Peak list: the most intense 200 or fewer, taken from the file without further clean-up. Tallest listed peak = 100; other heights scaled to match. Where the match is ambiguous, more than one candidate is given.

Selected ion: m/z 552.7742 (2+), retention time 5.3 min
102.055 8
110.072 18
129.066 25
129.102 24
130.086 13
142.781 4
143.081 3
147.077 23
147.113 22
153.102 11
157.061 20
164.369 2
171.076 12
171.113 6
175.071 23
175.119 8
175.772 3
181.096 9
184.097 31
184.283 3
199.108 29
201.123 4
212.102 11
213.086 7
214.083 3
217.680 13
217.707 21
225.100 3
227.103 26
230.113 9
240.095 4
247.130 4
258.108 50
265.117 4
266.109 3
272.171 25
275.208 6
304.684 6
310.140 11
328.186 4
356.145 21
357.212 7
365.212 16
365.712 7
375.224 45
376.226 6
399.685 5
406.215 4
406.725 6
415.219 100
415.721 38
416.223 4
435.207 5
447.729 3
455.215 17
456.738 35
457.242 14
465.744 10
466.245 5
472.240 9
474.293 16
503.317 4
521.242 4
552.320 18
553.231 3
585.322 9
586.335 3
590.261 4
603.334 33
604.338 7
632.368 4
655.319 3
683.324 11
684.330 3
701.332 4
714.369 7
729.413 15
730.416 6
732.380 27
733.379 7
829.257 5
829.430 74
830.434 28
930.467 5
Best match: SSTPEEVK(+100.02)K, very strong, 98%
Mods: succinylation on K8
Molecular formula: C46H77N11O20
Calculated mass: 1103.5346 Da
Explained intensity: 67%
Bonds covered: 7 of 8
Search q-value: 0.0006
Fragment matches: 147.11 y1, 375.22 y2, 474.29 y3, 603.33 y4, 732.38 y5, 829.43 y6, 415.22 y6++, 465.74 y7++, 175.07 b2, 129.10 y1-H2O, 130.09 y1-NH3, 357.21 y2-H2O, 585.32 y4-H2O, 714.37 y5-H2O, 406.22 y6-H2O++, 456.74 y7-H2O++, 157.06 b2-H2O, 258.11 b3-H2O, 147.08 a2, 171.11 internal-TP-CO, 181.10 internal-TP-H2O, 199.11 internal-TP, 227.10 internal-PE, 328.19 internal-VK(+100.02), 356.15 internal-PEE, 455.22 internal-PEEV, 683.32 internal-PEEVK(+100.02), 102.06 imm E, 376.23 y2 isotope, 415.72 y6++ isotope, 416.22 y6++ 2nd isotope, 457.24 y7-H2O++ isotope, 466.25 y7++ isotope, 604.34 y4 isotope, 684.33 internal-PEEVK(+100.02) isotope, 733.38 y5 isotope, 830.43 y6 isotope

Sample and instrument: Taxon: Mus musculus. Recorded for this sample: strain: C57BL/6; material: brain tissue; treatment: sham (saline injection); time: 3 days after surgery; extract: succinyllysine-enriched peptides. The protease used was trypsin. Fragmentation was carried out by HCD, with Q Exactive HF as the instrument.